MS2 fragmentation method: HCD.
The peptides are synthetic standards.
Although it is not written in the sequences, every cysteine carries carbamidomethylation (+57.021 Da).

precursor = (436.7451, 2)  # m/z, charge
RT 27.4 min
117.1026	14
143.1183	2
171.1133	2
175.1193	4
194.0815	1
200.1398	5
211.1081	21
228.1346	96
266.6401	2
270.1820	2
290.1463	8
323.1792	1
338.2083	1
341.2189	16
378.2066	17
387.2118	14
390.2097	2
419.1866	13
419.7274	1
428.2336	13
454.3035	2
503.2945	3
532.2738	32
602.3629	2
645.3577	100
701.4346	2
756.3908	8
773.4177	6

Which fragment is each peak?
y1 (175.12), y2 (290.15), y3 (419.19), y4 (532.27), y4++ (266.64), y5 (645.36), y5++ (323.18), y6 (773.42), y6++ (387.21), b2 (228.13), b3 (341.22), b4 (454.30), y6-NH3 (756.39), y6-H2O++ (378.21), b2-NH3 (211.11), a2 (200.14), precursor-NH3++ (428.23)

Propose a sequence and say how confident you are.
#1 VQLLEDR	high
Looks chimeric with: AVVVLTGGR, charge 2, m/z 436.27; its peaks: b2 (171.11), b3 (270.18), y4 (390.21), y5 (503.29), y6 (602.36), y7 (701.43)